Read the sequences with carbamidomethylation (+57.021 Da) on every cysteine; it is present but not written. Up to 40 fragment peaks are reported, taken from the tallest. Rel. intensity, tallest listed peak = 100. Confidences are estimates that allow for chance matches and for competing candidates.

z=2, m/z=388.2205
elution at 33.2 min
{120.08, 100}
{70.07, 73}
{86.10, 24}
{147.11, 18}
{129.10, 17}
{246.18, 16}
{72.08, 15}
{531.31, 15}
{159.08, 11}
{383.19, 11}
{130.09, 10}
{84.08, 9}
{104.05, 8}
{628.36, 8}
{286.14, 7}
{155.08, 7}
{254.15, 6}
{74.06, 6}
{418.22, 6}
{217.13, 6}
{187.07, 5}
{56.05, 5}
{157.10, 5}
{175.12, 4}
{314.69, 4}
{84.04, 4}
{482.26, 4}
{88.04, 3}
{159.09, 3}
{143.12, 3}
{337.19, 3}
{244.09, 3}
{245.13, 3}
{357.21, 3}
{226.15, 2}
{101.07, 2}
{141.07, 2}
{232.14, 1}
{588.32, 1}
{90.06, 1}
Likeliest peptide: FPGVEVK (confidence 0.98)
Elemental formula: C37H58N8O10
Theoretical neutral mass: 774.4276 Da
Precursor error: -1.5 ppm
Bond coverage: 4 of 6
From protein: Peptidoglycan D,D-transpeptidase MrdA (mrdA, P0AD67)
Protein's organism: Escherichia coli
Precursor neutral mass: 774.426 Da
Peak identities: 70.07 -> immonium P, 72.08 -> immonium V, 84.04 -> immonium E-H2O, 84.08 -> immonium K-NH3, 120.08 -> immonium F, 129.10 -> y1-H2O, 130.09 -> y1-NH3, 147.11 -> y1, 155.08 -> internal PG, 157.10 -> internal GV, 217.13 -> a2, 245.13 -> b2, 246.18 -> y2, 254.15 -> internal PGV, 286.14 -> internal GVE, 314.69 -> y6^2+, 357.21 -> y3-H2O, 383.19 -> internal PGVE, 482.26 -> internal PGVEV, 531.31 -> y5, 628.36 -> y6

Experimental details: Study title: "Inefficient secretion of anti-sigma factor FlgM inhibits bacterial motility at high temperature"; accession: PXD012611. The sample was prepared from Escherichia coli. Experimental condition: run type: fraction series; material: cells; pool: peptides of all growth temperatures (37°C and 42°C); extract: high pH reversed-phase peptide fraction. Proteins were digested with trypsin. Recorded on Q Exactive.